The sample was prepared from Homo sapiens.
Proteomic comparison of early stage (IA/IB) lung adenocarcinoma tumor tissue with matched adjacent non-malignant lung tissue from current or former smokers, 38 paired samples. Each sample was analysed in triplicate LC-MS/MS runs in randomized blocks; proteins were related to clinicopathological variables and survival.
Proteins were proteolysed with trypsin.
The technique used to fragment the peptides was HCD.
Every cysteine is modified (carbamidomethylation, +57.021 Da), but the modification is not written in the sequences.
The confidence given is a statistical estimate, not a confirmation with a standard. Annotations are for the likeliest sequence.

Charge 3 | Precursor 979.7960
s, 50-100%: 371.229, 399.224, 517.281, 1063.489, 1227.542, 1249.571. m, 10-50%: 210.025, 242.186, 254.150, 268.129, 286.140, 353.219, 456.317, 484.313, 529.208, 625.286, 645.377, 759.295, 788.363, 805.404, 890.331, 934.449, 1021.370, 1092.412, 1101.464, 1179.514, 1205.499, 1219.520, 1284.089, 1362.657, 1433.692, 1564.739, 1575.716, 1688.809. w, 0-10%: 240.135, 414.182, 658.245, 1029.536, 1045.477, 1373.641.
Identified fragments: 517.281 y4, 645.377 y5 +K, 805.404 y6 +C, 934.449 y7 +E, 1063.489 y8 +E, 1249.571 y9 +W, 625.286 y9(2+), 1362.657 y10 +L, 1433.692 y11 +A, 1564.739 y12 +M, 1227.542 y20(2+), 1284.089 y21(2+) +L, 242.186 b2 +LK, 371.229 b3 +E, 484.313 b4 +L, 1373.641 b12, 1575.716 b14 +MA, 788.363 b14(2+), 1688.809 b15 +L, 1045.477 y8-H2O, 353.219 b3-H2O, 456.317 a4, 254.150 int PGV, 414.182 int PGVC, 529.208 int PGVCN[Deamidated]
Call: LKELPGVCN[Deamidated]ETMMALWEECKPCLK
Conf.: secure
Mods: deamidation on N9; Chemical formula: C126H205N31O39S5; Calculated monoisotopic mass: 2936.3615 Da; Backbone bonds with an ion: 12 of 23; Organism: Homo sapiens